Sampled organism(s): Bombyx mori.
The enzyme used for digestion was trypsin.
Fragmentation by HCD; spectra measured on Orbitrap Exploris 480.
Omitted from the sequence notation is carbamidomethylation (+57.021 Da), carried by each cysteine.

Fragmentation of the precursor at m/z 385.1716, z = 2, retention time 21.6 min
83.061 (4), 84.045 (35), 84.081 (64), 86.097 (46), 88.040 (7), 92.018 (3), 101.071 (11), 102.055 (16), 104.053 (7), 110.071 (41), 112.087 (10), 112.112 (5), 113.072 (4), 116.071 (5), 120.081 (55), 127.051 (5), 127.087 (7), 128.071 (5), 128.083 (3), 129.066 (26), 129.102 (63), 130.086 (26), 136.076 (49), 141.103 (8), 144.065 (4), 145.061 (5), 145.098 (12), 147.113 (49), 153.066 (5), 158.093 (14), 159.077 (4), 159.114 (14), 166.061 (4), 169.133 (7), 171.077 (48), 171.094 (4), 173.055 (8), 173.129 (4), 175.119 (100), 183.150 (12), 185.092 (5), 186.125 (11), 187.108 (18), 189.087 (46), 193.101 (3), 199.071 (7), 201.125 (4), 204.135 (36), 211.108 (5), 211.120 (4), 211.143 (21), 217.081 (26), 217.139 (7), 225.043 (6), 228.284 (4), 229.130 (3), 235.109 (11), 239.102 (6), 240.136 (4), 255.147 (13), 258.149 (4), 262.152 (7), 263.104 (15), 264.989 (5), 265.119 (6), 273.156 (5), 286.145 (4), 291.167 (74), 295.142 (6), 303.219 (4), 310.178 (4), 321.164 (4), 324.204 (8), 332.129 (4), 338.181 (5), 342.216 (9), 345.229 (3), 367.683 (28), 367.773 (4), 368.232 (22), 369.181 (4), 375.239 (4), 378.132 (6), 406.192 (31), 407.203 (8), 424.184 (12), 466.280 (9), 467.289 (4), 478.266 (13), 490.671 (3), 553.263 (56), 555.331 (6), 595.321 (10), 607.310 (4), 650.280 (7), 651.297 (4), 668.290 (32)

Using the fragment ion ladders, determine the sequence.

Charge 2+ and m/z 385.1716 put the neutral mass of the precursor at 768.329 Da.

y ions in order from the C-terminus, measured from water plus a proton (19.018):
y1 147.113: +128.095 = K
y2 204.135: +57.022 = G
y3 291.167: +87.032 = S
y4 406.192: +115.025 = D
y5 553.263: +147.071 = F
y6 668.290: +115.027 = D
Mass difference, last y ion to MH+: 101.05 = T

Peptide: TDFDSGK | calculated mass: 768.329 Da.

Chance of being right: 0.99
What each peak is: 84.081 -> imm K-17, 88.040 -> imm D, 120.081 -> imm F, 129.102 -> y1-18, 130.086 -> y1-17, 147.113 -> y1, 186.125 -> y2-18, 187.108 -> y2-17, 189.087 -> a2, 199.071 -> b2-18, 204.135 -> y2, 217.081 -> b2, 273.156 -> y3-18, 291.167 -> y3, 378.132 -> DFD internal, 406.192 -> y4, 553.263 -> y5, 650.280 -> y6-18, 668.290 -> y6